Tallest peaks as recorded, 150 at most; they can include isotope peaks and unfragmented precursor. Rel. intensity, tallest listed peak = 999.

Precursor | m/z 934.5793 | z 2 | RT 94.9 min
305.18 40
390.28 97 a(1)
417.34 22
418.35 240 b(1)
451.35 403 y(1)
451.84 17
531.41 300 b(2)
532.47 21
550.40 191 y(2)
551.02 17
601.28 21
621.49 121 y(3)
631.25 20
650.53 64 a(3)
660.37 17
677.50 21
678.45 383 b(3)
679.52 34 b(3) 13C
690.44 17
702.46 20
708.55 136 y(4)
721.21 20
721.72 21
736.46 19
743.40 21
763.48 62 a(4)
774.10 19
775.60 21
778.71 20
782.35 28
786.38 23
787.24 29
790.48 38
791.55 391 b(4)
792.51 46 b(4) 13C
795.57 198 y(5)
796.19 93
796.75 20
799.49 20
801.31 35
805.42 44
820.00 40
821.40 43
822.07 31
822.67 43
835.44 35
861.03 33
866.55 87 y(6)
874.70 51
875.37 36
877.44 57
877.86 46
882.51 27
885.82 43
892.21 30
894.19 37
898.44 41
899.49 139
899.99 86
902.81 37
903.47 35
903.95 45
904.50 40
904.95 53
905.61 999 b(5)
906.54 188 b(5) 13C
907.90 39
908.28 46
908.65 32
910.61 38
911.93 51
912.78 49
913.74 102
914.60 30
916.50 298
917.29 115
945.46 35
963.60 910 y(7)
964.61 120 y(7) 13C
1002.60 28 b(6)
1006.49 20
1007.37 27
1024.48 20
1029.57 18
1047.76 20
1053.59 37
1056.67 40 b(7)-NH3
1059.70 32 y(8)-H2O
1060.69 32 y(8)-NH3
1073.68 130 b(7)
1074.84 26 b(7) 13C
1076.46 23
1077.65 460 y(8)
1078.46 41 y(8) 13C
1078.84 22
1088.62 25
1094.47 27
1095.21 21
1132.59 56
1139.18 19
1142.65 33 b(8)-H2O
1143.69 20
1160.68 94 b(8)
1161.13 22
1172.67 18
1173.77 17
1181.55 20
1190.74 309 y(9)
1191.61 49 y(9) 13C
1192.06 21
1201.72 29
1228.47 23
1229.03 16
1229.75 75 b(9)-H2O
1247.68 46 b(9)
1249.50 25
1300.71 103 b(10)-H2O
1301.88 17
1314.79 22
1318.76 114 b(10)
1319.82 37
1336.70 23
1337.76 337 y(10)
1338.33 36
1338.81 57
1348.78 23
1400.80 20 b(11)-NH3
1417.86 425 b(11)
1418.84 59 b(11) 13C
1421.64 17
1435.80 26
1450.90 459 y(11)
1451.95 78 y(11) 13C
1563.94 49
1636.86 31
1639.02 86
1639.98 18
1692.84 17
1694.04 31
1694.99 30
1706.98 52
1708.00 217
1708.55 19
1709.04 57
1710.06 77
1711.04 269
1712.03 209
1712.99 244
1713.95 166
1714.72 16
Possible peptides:
#1 [+304.2071]-LLFLNPASSAVK[+304.2071]: 99%
Mods: a TMTpro tag on the N-terminus and a TMTpro tag on K12
Elemental formula: C75[13C]14H148N16[15N]4O22
Theoretical neutral mass: 1867.1428 Da
Share of listed intensity explained: 62%
Measured neutral mass: 1867.144 Da
Order taken from the database: none

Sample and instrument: Sample source (organism): Streptomyces formicae. Conditions of this sample: material: whole-cell biomass; medium: SFM agar; time: 5 days growth. Digestion was done with trypsin. Fragment spectra were generated by CID and measured on Orbitrap Eclipse. Fragment tolerance: 0.5 m/z.